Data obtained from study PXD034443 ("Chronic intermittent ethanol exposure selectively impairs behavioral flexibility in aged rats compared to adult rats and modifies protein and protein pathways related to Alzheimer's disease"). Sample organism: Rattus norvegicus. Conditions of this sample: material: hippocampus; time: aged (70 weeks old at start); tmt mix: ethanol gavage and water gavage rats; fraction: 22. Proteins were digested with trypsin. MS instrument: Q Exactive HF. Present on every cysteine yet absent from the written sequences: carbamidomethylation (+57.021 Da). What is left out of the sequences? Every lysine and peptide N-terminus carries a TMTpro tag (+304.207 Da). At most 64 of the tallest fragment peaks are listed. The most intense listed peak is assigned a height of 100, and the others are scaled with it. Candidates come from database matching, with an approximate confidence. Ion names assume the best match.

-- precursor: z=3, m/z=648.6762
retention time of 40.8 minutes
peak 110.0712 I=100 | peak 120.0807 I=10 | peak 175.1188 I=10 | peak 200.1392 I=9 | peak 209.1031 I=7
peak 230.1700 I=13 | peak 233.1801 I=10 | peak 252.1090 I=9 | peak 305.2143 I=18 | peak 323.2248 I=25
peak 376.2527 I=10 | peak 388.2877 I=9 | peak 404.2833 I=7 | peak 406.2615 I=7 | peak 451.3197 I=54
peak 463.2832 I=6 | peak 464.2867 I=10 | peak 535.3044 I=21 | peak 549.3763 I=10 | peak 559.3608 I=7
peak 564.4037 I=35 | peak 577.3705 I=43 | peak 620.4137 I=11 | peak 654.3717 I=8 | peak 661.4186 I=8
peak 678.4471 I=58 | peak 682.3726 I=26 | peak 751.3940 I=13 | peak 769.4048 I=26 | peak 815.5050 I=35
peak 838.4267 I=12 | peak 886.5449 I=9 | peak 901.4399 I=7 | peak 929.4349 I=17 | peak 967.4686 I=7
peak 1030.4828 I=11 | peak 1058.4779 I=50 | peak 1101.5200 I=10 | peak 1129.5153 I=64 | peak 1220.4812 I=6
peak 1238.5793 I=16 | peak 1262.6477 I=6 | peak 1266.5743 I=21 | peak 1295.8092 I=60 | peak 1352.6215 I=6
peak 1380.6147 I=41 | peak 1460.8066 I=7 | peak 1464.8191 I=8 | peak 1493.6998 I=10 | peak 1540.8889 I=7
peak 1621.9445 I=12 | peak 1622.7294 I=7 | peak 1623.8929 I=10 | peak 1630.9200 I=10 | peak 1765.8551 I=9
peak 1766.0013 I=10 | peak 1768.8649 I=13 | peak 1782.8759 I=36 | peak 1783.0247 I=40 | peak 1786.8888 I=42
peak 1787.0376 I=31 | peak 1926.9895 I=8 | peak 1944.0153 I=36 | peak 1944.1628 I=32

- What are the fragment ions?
  110.0712 Imm-H, 120.0807 Imm-F, 209.1031 internal AH, 252.1090 internal HN, 305.2143 intact tag, 406.2615 b1, 451.3197 y1, 535.3044 b2, 564.4037 y2, 654.3717 a3, 661.4186 y3-NH3, 678.4471 y3, 682.3726 b3, 751.3940 b4-H2O, 769.4048 b4, 815.5050 y4, 886.5449 y5, 901.4399 a5, 929.4349 b5, 1030.4828 a6, 1058.4779 b6, 1101.5200 a7, 1129.5153 b7, 1238.5793 a8, 1262.6477 y8, 1266.5743 b8, 1352.6215 a9, 1380.6147 b9, 1493.6998 b10, 1944.0153 precursor

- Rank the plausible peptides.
  TEFSCEAHNIK
Conf.: 0.99

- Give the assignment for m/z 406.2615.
  For m/z 406.2615, the assignment is b1: the first residue (T), charge 1+.

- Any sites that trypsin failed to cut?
  No missed sites.